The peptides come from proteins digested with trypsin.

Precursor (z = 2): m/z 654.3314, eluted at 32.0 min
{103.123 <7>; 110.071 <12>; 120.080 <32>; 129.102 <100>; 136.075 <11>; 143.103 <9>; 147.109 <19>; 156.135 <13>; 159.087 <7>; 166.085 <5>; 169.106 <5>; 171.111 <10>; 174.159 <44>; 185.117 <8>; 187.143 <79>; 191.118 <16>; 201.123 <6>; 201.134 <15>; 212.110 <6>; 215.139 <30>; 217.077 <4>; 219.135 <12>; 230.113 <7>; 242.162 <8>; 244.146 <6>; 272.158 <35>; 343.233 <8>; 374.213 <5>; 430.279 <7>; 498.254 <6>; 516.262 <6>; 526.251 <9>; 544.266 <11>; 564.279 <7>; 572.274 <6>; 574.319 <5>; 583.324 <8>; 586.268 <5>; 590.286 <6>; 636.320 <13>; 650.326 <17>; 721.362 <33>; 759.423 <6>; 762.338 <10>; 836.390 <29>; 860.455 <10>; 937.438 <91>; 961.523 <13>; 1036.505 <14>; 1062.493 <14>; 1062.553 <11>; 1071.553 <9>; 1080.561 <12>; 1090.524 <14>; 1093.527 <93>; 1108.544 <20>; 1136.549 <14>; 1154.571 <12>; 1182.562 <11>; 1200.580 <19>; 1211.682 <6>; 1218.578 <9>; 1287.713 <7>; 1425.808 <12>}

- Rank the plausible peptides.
  TLGVTDAFEQAR (near certain, 99%)

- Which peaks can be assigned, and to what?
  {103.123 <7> unassigned; 110.071 <12> unassigned; 120.080 <32> imm F; 129.102 <100> unassigned; 136.075 <11> unassigned; 143.103 <9> unassigned; 147.109 <19> unassigned; 156.135 <13> unassigned; 159.087 <7> unassigned; 166.085 <5> unassigned; 169.106 <5> unassigned; 171.111 <10> int LG; 174.159 <44> unassigned; 185.117 <8> unassigned; 187.143 <79> a2; 191.118 <16> unassigned; 201.123 <6> int VT; 201.134 <15> unassigned; 212.110 <6> unassigned; 215.139 <30> b2; 217.077 <4> unassigned; 219.135 <12> unassigned; 230.113 <7> unassigned; 242.162 <8> unassigned; 244.146 <6> unassigned; 272.158 <35> b3; 343.233 <8> unassigned; 374.213 <5> y3; 430.279 <7> unassigned; 498.254 <6> unassigned; 516.262 <6> unassigned; 526.251 <9> unassigned; 544.266 <11> unassigned; 564.279 <7> unassigned; 572.274 <6> unassigned; 574.319 <5> unassigned; 583.324 <8> unassigned; 586.268 <5> unassigned; 590.286 <6> unassigned; 636.320 <13> unassigned; 650.326 <17> y5; 721.362 <33> y6; 759.423 <6> unassigned; 762.338 <10> unassigned; 836.390 <29> y7; 860.455 <10> unassigned; 937.438 <91> y8; 961.523 <13> unassigned; 1036.505 <14> y9; 1062.493 <14> unassigned; 1062.553 <11> unassigned; 1071.553 <9> unassigned; 1080.561 <12> unassigned; 1090.524 <14> unassigned; 1093.527 <93> y10; 1108.544 <20> unassigned; 1136.549 <14> unassigned; 1154.571 <12> unassigned; 1182.562 <11> unassigned; 1200.580 <19> unassigned; 1211.682 <6> unassigned; 1218.578 <9> unassigned; 1287.713 <7> unassigned; 1425.808 <12> unassigned}

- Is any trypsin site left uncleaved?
  None present.